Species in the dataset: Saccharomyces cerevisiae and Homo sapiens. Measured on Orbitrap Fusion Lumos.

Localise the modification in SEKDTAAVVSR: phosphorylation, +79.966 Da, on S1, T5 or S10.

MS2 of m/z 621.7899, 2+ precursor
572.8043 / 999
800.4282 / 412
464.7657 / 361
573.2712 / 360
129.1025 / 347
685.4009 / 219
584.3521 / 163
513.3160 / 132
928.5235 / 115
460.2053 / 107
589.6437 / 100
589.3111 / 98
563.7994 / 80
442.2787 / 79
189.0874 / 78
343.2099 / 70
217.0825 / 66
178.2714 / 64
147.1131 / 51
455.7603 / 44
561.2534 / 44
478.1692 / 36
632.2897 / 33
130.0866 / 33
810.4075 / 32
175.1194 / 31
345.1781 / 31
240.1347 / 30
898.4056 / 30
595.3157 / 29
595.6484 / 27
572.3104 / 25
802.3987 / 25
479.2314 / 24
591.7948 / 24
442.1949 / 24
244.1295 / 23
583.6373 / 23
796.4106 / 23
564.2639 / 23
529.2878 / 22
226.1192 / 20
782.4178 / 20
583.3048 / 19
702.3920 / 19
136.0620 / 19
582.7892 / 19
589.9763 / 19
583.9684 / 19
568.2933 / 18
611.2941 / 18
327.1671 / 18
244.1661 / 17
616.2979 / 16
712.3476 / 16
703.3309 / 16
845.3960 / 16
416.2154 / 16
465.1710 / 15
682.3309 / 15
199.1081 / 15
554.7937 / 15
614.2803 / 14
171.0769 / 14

It sits on S10: SEKDTAAVVS(ph)R. With the modification on S10 there is a fit to b5 at 561.2534, b6 at 632.2897 and b8 at 802.3987; with it on T5 there is not. Evidence: b2 at 217.0825, b4 at 460.2053 and b5 at 561.2534. Fits S10. Does not fit S1.

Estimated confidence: 0.99
Explained peaks: 175.1194 = y1 | 189.0874 = a2 | 217.0825 = b2 | 244.1295 = internal KD | 327.1671 = b3-H2O | 343.2099 = y3-H3PO4 | 345.1781 = b3 | 416.2154 = internal KDTA | 442.1949 = b4-H2O | 442.2787 = y4-H3PO4 | 460.2053 = b4 | 464.7657 = y9-H3PO4^2 | 513.3160 = y5-H3PO4 | 529.2878 = y10-H3PO4^2 | 561.2534 = b5 | 572.8043 = p-H3PO4^2 | 584.3521 = y6-H3PO4 | 611.2941 = y5 | 614.2803 = b6-H2O | 632.2897 = b6 | 682.3309 = y6 | 685.4009 = y7-H3PO4 | 703.3309 = b7 | 800.4282 = y8-H3PO4 | 802.3987 = b8 | 898.4056 = y8 | 928.5235 = y9-H3PO4